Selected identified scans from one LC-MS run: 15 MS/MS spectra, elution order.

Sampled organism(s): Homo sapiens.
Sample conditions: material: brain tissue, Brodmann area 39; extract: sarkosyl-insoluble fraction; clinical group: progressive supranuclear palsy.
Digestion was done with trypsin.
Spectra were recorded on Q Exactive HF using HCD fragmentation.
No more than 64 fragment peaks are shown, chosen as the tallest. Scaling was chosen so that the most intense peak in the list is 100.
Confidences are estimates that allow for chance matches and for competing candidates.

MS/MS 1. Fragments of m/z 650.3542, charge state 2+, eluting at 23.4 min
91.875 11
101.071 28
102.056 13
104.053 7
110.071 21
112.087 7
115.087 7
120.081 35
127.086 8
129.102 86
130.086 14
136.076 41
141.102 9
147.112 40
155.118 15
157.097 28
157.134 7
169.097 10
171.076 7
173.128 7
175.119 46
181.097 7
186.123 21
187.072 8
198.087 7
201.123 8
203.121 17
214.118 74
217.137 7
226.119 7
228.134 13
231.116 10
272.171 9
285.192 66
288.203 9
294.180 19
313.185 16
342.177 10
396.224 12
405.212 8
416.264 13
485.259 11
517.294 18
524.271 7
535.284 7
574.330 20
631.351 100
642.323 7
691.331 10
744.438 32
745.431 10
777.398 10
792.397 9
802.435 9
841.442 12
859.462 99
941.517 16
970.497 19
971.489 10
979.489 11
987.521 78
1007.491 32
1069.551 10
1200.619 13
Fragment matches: 175.119: y1 +R, 744.438: y5, 859.462: y6 +D, 228.134: b2 +QV, 841.442: b7, 485.259: b8++ +Q, 101.071: a1, 112.087: Imm-R-NH3
Peptide matches:
* QVGRDWVQRR (prob. 0.95)

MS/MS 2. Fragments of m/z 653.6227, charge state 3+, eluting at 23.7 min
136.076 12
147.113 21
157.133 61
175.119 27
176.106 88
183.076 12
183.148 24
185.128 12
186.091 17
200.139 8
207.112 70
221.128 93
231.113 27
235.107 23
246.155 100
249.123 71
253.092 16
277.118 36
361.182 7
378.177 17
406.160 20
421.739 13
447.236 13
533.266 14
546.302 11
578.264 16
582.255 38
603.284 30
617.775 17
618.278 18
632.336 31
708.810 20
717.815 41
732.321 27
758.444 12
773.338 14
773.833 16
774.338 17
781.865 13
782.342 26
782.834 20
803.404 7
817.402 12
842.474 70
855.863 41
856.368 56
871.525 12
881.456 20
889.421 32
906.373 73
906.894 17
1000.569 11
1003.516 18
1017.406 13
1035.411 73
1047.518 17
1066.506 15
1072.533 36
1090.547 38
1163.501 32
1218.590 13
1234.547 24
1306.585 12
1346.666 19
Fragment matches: 175.119: y1 +R, 246.155: y2 +A, 361.182: y3 +D, 603.284: y5 +NQ, 732.321: y6 +E, 906.373: y7 +C[+71.0371], 1035.411: y8 +E, 1163.501: y9 +K, 582.255: y9++, 1234.547: y10 +A, 617.775: y10++, 717.815: y12++ +EA, 782.342: y13++ +E, 855.863: y14++ +F, 249.123: b2 +FT, 1017.406: y8-H2O, 708.810: y12-H2O++, 773.338: y13-H2O++, 773.833: y13-NH3++, 231.113: b2-H2O, 378.177: b3-H2O, 221.128: a2, 200.139: int AK, 277.118: int FE, 406.160: int FEE, 618.278: y10++ isotope, 774.338: y13-NH3++ isotope, 856.368: y14++ isotope
Peptide matches:
* FTFEEAAKEC[+71.0371]ENQDAR (prob. 0.99)

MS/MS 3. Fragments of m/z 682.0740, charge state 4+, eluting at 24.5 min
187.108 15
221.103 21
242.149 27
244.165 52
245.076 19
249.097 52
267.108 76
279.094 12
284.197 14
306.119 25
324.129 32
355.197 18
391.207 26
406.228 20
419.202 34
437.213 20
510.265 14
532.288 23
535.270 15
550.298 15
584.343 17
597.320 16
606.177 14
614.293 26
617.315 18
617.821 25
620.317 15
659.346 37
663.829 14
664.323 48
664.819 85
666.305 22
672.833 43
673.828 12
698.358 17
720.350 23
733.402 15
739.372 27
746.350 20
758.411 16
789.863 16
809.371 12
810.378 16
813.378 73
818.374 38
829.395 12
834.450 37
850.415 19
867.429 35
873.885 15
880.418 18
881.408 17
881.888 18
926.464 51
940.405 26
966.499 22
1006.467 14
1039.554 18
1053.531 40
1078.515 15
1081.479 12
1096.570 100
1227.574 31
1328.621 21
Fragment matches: 244.165: y2 +PK, 187.108: y3++ +E, 510.265: y4 +H, 739.372: y6 +TQ, 867.429: y7 +Q, 966.499: y8 +V, 1053.531: y9 +S, 1227.574: y10 +C[+71.0371], 614.293: y10++, 1328.621: y11 +T, 664.819: y11++, 746.350: y12++ +Y, 789.863: y13++ +S, 818.374: y14++ +G, 940.405: y16++ +DE, 242.149: b2 +IQ, 584.343: b5 +KVD, 355.197: y3-H2O, 620.317: y5-H2O, 850.415: y7-NH3, 809.371: y14-H2O++, 873.885: y15-H2O++
Peptide matches:
* IQKVDVYDEGSYTC[+71.0371]SVQTQHEPK (prob. 0.99)

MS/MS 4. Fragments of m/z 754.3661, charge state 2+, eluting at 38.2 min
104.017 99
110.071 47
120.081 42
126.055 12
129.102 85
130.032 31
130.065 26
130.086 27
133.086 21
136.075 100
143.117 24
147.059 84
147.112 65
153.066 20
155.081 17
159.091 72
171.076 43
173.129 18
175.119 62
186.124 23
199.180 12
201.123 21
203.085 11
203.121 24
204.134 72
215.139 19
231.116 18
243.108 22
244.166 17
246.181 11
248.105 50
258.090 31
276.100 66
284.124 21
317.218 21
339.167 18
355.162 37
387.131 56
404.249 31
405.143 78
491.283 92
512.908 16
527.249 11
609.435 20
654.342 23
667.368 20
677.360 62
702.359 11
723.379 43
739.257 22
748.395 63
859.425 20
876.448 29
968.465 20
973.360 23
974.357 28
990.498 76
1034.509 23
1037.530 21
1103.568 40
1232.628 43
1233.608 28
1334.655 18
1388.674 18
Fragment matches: 147.112: y1 +K, 204.134: y2 +G, 317.218: y3 +L, 404.249: y4 +S, 491.283: y5 +S, 677.360: y6 +W, 748.395: y7 +A, 876.448: y8 +Q, 990.498: y9 +N, 1103.568: y10 +L, 1232.628: y11 +E, 276.100: b2 +C[+71.0371]T, 405.143: b3 +E, 129.102: y1-H2O, 130.086: y1-NH3, 186.124: y2-H2O, 859.425: y8-NH3, 258.090: b2-H2O, 387.131: b3-H2O, 147.059: a1, 248.105: a2, 173.129: int SL-CO, 201.123: int SL, 243.108: int NQ, 159.091: Imm-W
Peptide matches:
* C[+71.0371]TELNQAWSSLGK (prob. 0.99)

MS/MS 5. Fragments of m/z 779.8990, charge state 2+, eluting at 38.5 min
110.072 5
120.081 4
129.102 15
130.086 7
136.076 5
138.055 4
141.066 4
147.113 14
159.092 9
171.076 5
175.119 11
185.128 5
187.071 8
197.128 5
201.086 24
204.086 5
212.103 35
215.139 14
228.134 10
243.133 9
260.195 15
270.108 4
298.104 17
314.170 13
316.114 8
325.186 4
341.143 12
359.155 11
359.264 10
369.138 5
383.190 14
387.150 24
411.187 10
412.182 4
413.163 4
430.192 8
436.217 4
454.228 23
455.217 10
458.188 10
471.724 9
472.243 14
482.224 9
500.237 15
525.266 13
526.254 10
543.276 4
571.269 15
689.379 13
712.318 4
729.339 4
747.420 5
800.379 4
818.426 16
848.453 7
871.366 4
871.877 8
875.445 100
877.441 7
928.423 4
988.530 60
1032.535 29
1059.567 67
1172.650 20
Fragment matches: 175.119: y1 +R, 875.445: y7, 988.530: y8 +L, 1059.567: y9 +A, 243.133: b2 +EL, 500.237: b4 +QE, 571.269: b5 +A, 482.224: b4-H2O, 215.139: a2, 472.243: a4, 543.276: a5, 314.170: int EAL
Peptide matches:
* ELQEALEEEVLTR (prob. 0.90)

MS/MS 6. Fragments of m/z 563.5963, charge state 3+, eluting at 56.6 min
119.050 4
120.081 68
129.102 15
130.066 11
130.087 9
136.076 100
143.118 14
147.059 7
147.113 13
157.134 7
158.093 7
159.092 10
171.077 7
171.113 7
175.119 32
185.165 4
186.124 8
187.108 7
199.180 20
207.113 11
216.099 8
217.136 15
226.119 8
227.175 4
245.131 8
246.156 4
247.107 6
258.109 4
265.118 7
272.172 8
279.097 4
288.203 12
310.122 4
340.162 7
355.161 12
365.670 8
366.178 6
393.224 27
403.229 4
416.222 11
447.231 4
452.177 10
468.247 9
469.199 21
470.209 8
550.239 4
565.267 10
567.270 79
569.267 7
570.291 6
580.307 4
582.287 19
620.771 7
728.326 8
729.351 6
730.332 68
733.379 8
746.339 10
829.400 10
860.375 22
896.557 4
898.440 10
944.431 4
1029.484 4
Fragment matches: 175.119: y1 +R, 246.156: y2 +A, 393.224: y3 +F, 567.270: y4 +C[+71.0371], 730.332: y5 +Y, 365.670: y5++, 829.400: y6 +V, 944.431: y7 +D, 340.162: b3 +NPQ, 469.199: b4 +E, 582.287: b5 +L, 860.375: b7 +YD, 158.093: y1-NH3, 550.239: y4-NH3, 452.177: b4-NH3, 565.267: b5-NH3, 728.326: b6-NH3, 226.119: int PQ, 258.109: int QE, 279.097: int YD, 355.161: int PQE, 468.247: int PQEL, 746.339: int PQELYD, 120.081: Imm-F, 136.076: Imm-Y
Peptide matches:
* NPQELYDVYC[+71.0371]FAR (prob. 0.99)

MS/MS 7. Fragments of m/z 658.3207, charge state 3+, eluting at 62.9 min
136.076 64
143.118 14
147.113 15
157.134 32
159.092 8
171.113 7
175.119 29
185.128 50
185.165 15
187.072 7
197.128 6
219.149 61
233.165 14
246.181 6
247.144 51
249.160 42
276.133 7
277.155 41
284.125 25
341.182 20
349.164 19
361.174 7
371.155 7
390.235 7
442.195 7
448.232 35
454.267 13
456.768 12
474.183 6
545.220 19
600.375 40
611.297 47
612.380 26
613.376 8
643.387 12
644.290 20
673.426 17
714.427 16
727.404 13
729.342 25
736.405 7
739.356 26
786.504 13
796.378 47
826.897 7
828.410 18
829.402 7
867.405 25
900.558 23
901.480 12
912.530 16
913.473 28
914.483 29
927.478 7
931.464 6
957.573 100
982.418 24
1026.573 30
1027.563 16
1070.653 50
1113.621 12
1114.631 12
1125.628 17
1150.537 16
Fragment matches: 175.119: y1 +R, 349.164: y2 +C[+71.0371], 448.232: y3 +V, 611.297: y4 +Y, 739.356: y5 +Q, 796.378: y6 +G, 867.405: y7 +A, 1150.537: y10 +PAD, 277.155: b2 +LY, 390.235: b3 +I, 736.405: b6 +FQA, 249.160: a2, 284.125: int PAD, 371.155: int SPAD, 136.076: Imm-Y
Peptide matches:
* LYIFQASPADAGQYVC[+71.0371]R (prob. 0.90)
Likely interfering peptide: VFIGNLNTLVVK (2+), giving 147.113: y1, 246.181: y2, 247.144: b2, 673.426: y6, 786.504: y7, 957.573: y9, 1070.653: y10

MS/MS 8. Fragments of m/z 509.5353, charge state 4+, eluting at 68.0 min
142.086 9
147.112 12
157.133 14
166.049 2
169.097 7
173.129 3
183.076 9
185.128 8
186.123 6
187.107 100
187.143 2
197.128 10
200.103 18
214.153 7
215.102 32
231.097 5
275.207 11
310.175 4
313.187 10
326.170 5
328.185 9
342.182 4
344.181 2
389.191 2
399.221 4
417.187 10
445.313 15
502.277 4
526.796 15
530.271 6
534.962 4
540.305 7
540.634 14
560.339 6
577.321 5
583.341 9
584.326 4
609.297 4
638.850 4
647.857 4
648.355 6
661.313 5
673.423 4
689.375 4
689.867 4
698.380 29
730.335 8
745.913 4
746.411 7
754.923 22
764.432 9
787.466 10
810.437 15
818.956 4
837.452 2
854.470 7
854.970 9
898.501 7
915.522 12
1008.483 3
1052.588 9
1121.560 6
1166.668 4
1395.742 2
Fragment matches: 147.112: y1 +K, 275.207: y2 +K, 445.313: y4 +GL, 560.339: y5 +D, 673.423: y6 +L, 787.466: y7 +N, 915.522: y8 +Q, 1052.588: y9 +H, 526.796: y9++, 583.341: y10++ +L, 647.857: y11++ +E, 698.380: y12++ +T, 754.923: y13++ +I, 818.956: y14++ +Q, 854.470: y15++ +A, 215.102: b2 +DV, 328.185: b3 +L, 399.221: b4 +A, 898.501: y8-NH3, 638.850: y11-H2O++, 689.375: y12-H2O++, 689.867: y12-NH3++, 745.913: y13-H2O++, 746.411: y13-NH3++, 810.437: y14-NH3++, 310.175: b3-H2O, 187.107: a2, 157.133: int LA-CO, 185.128: int LA, 200.103: int AQ, 231.097: int TE, 313.187: int LAQ, 326.170: int ITE-H2O, 344.181: int ITE, 648.355: y11++ isotope, 854.970: y15++ isotope
Peptide matches:
* DVLAQITELHQNLDGLKK (prob. 0.99)

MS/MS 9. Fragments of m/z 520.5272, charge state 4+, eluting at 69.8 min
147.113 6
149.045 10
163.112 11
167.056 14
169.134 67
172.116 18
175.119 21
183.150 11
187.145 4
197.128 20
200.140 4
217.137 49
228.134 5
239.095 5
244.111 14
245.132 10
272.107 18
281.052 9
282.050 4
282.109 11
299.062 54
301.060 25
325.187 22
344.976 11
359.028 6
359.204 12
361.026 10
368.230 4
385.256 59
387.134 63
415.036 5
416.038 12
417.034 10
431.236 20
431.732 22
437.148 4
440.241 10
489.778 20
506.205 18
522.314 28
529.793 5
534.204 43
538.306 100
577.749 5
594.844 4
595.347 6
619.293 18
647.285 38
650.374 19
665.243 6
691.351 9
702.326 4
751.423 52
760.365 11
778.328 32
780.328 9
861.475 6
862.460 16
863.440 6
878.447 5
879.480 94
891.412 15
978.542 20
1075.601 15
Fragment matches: 175.119: y1 +R, 385.256: y3 +PI, 522.314: y4 +H, 650.374: y5 +Q, 751.423: y6 +T, 879.480: y7 +Q, 440.241: y7++, 978.542: y8 +V, 489.778: y8++, 1075.601: y9 +P, 538.306: y9++, 359.204: y9+++, 594.844: y10++ +I, 245.132: b2 +MI, 778.328: b6, 891.412: b7 +L, 368.230: y3-NH3, 861.475: y7-H2O, 862.460: y7-NH3, 431.236: y7-H2O++, 431.732: y7-NH3++, 529.793: y9-NH3++, 217.137: a2, 169.134: int PV-CO, 197.128: int PV, 200.140: int VQ-CO, 228.134: int VQ, 244.111: int PC[+71.0371]-CO, 272.107: int PC[+71.0371], 325.187: int PVQ, 387.134: int PC[+71.0371]D, 437.148: int C[+71.0371]DF, 534.204: int PC[+71.0371]DF, 647.285: int PC[+71.0371]DFL, 691.351: int PVQTQH, 760.365: int PC[+71.0371]DFLI
Peptide matches:
* MIPC[+71.0371]DFLIPVQTQHPIR (prob. 0.99)

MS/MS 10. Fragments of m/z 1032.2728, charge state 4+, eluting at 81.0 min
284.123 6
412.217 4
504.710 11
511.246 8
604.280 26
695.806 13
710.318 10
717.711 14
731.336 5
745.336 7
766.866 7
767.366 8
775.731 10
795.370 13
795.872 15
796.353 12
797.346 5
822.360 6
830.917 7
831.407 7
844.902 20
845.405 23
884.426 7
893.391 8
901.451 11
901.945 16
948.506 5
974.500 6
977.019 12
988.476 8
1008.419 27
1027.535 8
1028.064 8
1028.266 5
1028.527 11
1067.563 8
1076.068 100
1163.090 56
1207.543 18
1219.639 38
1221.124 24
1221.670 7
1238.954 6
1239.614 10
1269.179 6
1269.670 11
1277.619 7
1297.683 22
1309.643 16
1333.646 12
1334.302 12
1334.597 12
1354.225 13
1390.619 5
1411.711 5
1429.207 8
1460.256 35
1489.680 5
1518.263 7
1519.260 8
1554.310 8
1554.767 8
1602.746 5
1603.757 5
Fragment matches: 948.506: y15++, 977.019: y16++ +G, 1027.535: y17++ +T, 1076.068: y18++ +P, 717.711: y18+++, 1163.090: y19++ +C[+71.0371], 775.731: y19+++, 1219.639: y20++ +L, 1269.179: y21++ +V, 1297.683: y22++ +G, 1354.225: y23++ +L, 1411.711: y24++ +D, 1460.256: y25++ +P, 1238.954: y33+++, 1309.643: y35+++ +PD, 412.217: b4, 884.426: b9, 511.246: b10++ +H, 1207.543: b12 +AD, 604.280: b12++, 710.318: b14++ +PD, 766.866: b15++ +L, 795.370: b16++ +G, 844.902: b17++ +V, 901.451: b18++ +L, 988.476: b19++ +C[+71.0371], 1067.563: y18-NH3++, 284.123: int APD, 767.366: b15++ isotope, 795.872: b16++ isotope, 845.405: b17++ isotope, 901.945: b18++ isotope, 1269.670: y21++ isotope
Peptide matches:
* KAPDAGGC[+71.0371]LHADPDLGVLC[+71.0371]PTGC[+71.0371]QLQEALLQQERPIR (prob. 0.90)

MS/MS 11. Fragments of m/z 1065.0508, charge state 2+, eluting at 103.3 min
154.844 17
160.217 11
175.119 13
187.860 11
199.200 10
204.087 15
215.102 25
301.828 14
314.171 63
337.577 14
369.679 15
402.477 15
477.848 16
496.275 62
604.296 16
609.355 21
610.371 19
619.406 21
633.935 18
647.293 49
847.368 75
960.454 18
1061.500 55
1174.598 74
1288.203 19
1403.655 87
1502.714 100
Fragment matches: 175.119: y1 +R, 647.293: y5, 847.368: y7 +AE, 960.454: y8 +I, 1061.500: y9 +T, 1174.598: y10 +L, 1403.655: y12 +ND, 1502.714: y13 +V, 215.102: b2 +DV, 314.171: b3 +V, 496.275: b5-H2O, 609.355: b6-H2O
Peptide matches:
* DVVLSIVNDLTIAESNC[+71.0371]PR (prob. 0.99)

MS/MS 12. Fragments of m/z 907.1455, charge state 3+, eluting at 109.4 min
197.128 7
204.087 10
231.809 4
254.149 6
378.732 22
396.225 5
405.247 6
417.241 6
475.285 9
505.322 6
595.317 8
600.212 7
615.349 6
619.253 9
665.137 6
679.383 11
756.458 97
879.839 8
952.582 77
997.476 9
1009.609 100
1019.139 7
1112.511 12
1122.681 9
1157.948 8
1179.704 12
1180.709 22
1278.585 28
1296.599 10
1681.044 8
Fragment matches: 475.285: y5, 756.458: y8 +PAI, 378.732: y8++, 952.582: y10 +PV, 1009.609: y11 +G, 1122.681: y12 +I, 1179.704: y13 +G, 679.383: b6, 997.476: b9 +SGC[+71.0371], 1112.511: b10 +D, 1296.599: b12 +PS, 1278.585: b12-H2O, 197.128: int PV, 254.149: int GPV
Peptide matches:
* IVGYFVSGC[+71.0371]DPSIMGIGPVPAISGALK (prob. 0.90)

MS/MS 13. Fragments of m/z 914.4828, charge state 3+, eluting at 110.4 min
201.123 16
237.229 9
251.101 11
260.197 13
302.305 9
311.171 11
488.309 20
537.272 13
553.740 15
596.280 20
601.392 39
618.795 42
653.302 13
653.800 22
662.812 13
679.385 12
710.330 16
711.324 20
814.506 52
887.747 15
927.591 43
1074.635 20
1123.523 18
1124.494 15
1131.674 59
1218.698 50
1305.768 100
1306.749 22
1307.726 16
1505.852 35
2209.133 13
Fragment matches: 260.197: y2 +LK, 488.309: y4 +EV, 601.392: y5 +L, 814.506: y7 +NV, 927.591: y8 +L, 1074.635: y9 +F, 1131.674: y10 +G, 1218.698: y11 +S, 1505.852: y14 +SLS, 537.272: b6, 711.324: b7 +C[+71.0371], 618.795: b12++, 311.171: b4-H2O, 553.740: b11-NH3++, 653.302: b13-H2O++, 653.800: b13-NH3++, 710.330: b14-NH3++, 201.123: int SI
Peptide matches:
* GASIAHC[+71.0371]PNSNLSLSSGFLNVLEVLK (prob. 0.90)

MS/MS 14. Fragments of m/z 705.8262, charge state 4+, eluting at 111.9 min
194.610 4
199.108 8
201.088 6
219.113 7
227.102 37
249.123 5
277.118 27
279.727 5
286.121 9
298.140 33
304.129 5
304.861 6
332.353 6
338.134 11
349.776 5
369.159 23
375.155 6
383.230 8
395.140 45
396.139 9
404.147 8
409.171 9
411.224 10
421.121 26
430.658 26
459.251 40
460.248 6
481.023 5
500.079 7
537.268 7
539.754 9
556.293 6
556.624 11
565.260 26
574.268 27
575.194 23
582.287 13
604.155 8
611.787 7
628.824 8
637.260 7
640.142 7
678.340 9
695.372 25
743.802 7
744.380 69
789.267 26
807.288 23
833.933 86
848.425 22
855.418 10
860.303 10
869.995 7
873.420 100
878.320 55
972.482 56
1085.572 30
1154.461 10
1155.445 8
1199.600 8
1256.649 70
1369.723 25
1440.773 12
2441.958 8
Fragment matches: 459.251: y3 +FHR, 574.268: y4 +D, 744.380: y6 +GL, 873.420: y7 +E, 972.482: y8 +V, 1085.572: y9 +L, 1199.600: y10 +N, 1256.649: y11 +G, 628.824: y11++, 1369.723: y12 +L, 1440.773: y13 +A, 833.933: y15++ +PE, 556.293: y15+++, 421.121: b3 +MC[+71.0371]D, 575.194: b5 +PG, 807.288: b7 +MT, 878.320: b8 +A, 855.418: y7-H2O, 789.267: b7-H2O, 860.303: b8-H2O, 199.108: int EP-CO, 201.088: int EA, 219.113: int AF, 227.102: int EP, 249.123: int FE-CO, 277.118: int FE, 286.121: int PGM, 298.140: int PEA, 411.224: int PEAL, 582.287: int PEALGN, 556.624: y15+++ isotope
Peptide matches:
* MC[+71.0371]DPGMTAFEPEALGNLVEGLDFHR (prob. 0.99)

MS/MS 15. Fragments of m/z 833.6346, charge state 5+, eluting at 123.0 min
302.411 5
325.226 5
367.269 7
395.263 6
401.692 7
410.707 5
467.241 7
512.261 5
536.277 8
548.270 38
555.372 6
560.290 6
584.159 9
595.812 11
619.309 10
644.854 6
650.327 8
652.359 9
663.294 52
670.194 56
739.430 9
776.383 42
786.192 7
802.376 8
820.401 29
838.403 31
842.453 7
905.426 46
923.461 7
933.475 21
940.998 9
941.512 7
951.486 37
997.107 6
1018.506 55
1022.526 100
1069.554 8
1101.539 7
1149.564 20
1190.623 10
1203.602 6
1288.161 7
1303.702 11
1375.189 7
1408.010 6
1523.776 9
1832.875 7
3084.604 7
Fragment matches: 548.270: y5, 663.294: y6 +D, 776.383: y7 +L, 905.426: y8 +E, 1018.506: y9 +L, 1149.564: y10 +M, 536.277: b5, 650.327: b6 +N, 838.403: b8 +ST, 951.486: b9 +I, 1022.526: b10 +A, 560.290: b11++ +P, 1190.623: b12 +A, 595.812: b12++, 1303.702: b13 +L, 652.359: b13++, 820.401: b8-H2O, 410.707: b8-H2O++, 933.475: b9-H2O, 467.241: b9-H2O++, 395.263: int PALI
Peptide matches:
* AVDHINSTIAPALISSGLSVVEQEKLDNLMLELDGTENK (prob. 0.90)